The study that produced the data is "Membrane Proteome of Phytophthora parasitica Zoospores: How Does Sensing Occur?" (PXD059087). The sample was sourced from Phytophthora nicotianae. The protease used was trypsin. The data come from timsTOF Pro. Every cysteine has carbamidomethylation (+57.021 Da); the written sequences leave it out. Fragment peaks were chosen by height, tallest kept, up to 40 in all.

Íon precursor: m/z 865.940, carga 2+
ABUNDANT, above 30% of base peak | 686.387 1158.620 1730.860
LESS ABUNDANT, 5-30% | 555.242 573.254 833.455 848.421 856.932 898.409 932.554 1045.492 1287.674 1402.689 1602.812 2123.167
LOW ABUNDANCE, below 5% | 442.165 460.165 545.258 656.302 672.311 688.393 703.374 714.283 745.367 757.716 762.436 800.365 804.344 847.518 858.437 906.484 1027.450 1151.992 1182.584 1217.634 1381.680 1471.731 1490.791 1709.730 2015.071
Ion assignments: 1730.860 parent, 1158.620 y10, 686.387 y6, 833.455 y7, 573.254 b6, 1602.812 y14, 1045.492 b10, 1287.674 y11, 856.932 parent-H2O 2+, 555.242 b6-H2O, 1402.689 y12, 745.367 y13 2+, 545.258 a6
Putative peptide: GALSDEPEVFPLDVSR (90%)
Chemical formula: C76H119N19O27
Monoisotopic mass: 1729.8523 Da
Share of listed intensity explained: 77%
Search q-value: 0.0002
Measured neutral mass: 1729.865 Da
Order not fixed by the main ion series: G1-A2, P7-V9, P11-R16